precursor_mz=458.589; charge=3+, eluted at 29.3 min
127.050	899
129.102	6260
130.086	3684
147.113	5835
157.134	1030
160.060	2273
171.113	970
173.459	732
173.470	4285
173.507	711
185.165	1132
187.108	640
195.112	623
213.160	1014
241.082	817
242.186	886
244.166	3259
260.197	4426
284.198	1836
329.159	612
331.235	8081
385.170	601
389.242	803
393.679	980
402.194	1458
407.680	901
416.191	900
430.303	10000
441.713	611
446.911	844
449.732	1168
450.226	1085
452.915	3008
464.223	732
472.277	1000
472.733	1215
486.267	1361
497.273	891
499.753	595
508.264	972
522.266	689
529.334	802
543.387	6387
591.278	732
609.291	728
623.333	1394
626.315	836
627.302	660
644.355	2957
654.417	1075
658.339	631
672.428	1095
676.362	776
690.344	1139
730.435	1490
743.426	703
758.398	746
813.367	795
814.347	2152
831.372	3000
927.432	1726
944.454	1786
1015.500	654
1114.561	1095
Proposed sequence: KK[+58.0055]EEEELVALK (0.45); alternatively K[+58.0055]KEEEELVALK (0.10)
Localization is not certain.
Assignments, assuming the first: 129.10 -> y1-H2O, 130.09 -> y1-NH3, 147.11 -> y1, 171.11 -> internal VA, 185.17 -> internal LV-CO, 213.16 -> internal LV, 242.19 -> y2-H2O, 260.20 -> y2, 284.20 -> internal LVA, 331.24 -> y3, 407.68 -> b6-NH3++, 416.19 -> b6++, 430.30 -> y4, 452.92 -> prec-NH3+++, 464.22 -> b7-NH3++, 472.73 -> b7++, 522.27 -> b8++, 543.39 -> y5, 623.33 -> y10++, 654.42 -> y6-H2O, 672.43 -> y6, 813.37 -> b6-H2O, 814.35 -> b6-NH3, 831.37 -> b6, 927.43 -> b7-NH3, 944.45 -> b7, 1114.56 -> b9

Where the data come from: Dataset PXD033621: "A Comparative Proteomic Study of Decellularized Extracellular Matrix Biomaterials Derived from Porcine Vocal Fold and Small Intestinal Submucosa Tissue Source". Sample from Sus scrofa. The peptides result from digestion with trypsin. Mass spectrometer: Orbitrap Fusion.